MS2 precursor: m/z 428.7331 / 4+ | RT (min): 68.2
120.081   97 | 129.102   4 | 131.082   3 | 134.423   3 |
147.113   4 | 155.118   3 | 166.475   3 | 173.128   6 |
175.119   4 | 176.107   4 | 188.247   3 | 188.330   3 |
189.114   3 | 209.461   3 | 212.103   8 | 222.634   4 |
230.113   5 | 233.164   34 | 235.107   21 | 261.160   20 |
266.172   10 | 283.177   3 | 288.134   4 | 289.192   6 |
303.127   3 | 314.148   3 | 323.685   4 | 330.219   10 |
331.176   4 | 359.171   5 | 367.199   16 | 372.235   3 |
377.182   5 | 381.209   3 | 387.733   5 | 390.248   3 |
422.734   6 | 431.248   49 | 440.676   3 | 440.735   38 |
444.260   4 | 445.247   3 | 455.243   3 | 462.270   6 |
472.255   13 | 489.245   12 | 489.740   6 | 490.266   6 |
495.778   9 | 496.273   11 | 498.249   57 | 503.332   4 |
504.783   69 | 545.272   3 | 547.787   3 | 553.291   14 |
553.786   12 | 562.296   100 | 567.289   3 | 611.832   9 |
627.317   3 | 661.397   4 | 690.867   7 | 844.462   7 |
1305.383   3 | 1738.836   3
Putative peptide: FLAGTVDFSDRLSRK - confident, 99%
Molecular formula: C76H122N22O23
Monoisotopic mass: 1710.9053 Da
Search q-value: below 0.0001
Order not fixed by the main ion series: F1-L2, G4-T5, S13-R14
Ion assignments:
| m/z | ion |
|---|---|
| 147.113 | y1 |
| 390.248 | y3 |
| 503.332 | y4 |
| 330.219 | y5²⁺ |
| 387.733 | y6²⁺ |
| 431.248 | y7²⁺ |
| 504.783 | y8²⁺ |
| 562.296 | y9²⁺ |
| 611.832 | y10²⁺ |
| 690.867 | y12²⁺ |
| 261.160 | b2 |
| 490.266 | b5 |
| 129.102 | y1-H2O |
| 372.235 | y3-H2O |
| 844.462 | y7-NH3 |
| 422.734 | y7-NH3²⁺ |
| 495.778 | y8-H2O²⁺ |
| 496.273 | y8-NH3²⁺ |
| 553.291 | y9-H2O²⁺ |
| 553.786 | y9-NH3²⁺ |
| 472.255 | b5-H2O |
| 233.164 | a2 |
| 462.270 | a5 |
| 212.103 | internal AGT-H2O |
| 230.113 | internal AGT |
| 235.107 | internal FS |
| 120.081 | immonium F |

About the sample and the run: Material from Trichoplusia ni was analysed. The sample: strain: High Five cells; material: purified recombinant human UBR4/KCMF1/CALM1 complex with copurified insect proteins; extract: HisTrap affinity and size-exclusion purification. Digested with trypsin. Instrument = Orbitrap Exploris 480; fragmentation = HCD.